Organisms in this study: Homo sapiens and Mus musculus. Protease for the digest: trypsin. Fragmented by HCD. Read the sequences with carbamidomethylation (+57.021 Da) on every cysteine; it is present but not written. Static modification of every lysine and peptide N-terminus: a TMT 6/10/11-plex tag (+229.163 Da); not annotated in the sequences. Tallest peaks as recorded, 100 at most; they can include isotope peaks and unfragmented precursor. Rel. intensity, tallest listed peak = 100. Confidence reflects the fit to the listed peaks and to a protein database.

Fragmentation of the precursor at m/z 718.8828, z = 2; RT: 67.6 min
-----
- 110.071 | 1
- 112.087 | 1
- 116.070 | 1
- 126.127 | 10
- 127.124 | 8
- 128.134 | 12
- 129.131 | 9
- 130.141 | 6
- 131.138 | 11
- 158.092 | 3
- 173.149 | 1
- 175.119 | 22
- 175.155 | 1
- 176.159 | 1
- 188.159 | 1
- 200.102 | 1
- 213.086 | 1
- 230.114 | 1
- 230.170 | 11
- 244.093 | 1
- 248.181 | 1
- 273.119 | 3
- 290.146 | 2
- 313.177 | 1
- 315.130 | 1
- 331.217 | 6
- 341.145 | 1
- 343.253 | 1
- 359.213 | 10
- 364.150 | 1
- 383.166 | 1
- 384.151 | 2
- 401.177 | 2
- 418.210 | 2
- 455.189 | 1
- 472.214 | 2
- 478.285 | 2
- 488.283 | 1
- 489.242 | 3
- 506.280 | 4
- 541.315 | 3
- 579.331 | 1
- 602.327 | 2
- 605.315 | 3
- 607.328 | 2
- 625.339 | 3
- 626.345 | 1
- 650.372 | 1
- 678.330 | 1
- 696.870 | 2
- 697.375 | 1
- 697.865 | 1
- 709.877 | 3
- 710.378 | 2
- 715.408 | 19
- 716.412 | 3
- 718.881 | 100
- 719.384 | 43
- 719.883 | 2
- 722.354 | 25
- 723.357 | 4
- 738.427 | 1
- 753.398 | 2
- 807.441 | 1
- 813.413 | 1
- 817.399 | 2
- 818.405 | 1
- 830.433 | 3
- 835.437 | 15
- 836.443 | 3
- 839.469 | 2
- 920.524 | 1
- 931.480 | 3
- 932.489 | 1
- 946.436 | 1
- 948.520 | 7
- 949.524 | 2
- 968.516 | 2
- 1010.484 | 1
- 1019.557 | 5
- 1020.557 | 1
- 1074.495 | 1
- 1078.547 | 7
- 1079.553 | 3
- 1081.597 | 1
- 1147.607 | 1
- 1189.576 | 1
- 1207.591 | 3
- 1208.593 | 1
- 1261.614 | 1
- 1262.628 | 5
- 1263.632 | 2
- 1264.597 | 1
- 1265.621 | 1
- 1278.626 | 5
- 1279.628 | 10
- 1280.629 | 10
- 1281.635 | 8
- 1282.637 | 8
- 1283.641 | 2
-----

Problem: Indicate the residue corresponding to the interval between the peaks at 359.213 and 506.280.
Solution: Spacing 147.067 -> phenylalanine (F), residue mass 147.068.

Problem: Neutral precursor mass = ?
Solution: Using (m/z − 1.00728) × 2, the mass is 1435.751 Da.

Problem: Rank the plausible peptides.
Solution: EFTDLLAQDR (firm, 99%)

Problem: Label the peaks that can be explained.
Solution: 112.087 (imm R-NH3); 126.127 (reporter); 127.124 (reporter); 128.134 (reporter); 129.131 (reporter); 130.141 (reporter); 131.138 (reporter); 158.092 (y1-NH3); 175.119 (y1); 200.102 (internal AQ); 230.170 (intact tag); 244.093 (internal QD); 273.119 (y2-NH3); 290.146 (y2); 315.130 (internal AQD); 331.217 (a1); 359.213 (b1); 364.150 (internal FTD); 401.177 (y3-NH3); 472.214 (y4-NH3); 478.285 (a2); 489.242 (y4); 506.280 (b2); 579.331 (a3); 602.327 (y5); 607.328 (b3); 709.877 (p-H2O^2); 710.378 (p-H2O^2 isotope); 715.408 (y6); 716.412 (y6 isotope); 718.881 (p^2); 719.384 (p^2 isotope); 719.883 (p^2 2nd isotope); 722.354 (b4); 723.357 (b4 isotope); 807.441 (a5); 813.413 (y7-NH3); 830.433 (y7); 835.437 (b5); 836.443 (b5 isotope); 920.524 (a6); 931.480 (y8); 932.489 (y8 isotope); 948.520 (b6); 949.524 (b6 isotope); 1019.557 (b7); 1020.557 (b7 isotope); 1078.547 (y9); 1079.553 (y9 isotope); 1147.607 (b8)
Probable second peptide in the scan: IM[+15.9949]DPDEQLETLHEALR/3 at m/z 719.03, with 488.283 (y4); 605.315 (b3); 625.339 (y5); 738.427 (y6); 817.399 (b5); 839.469 (y7); 946.436 (b6); 968.516 (y8); 1074.495 (b7); 1081.597 (y9)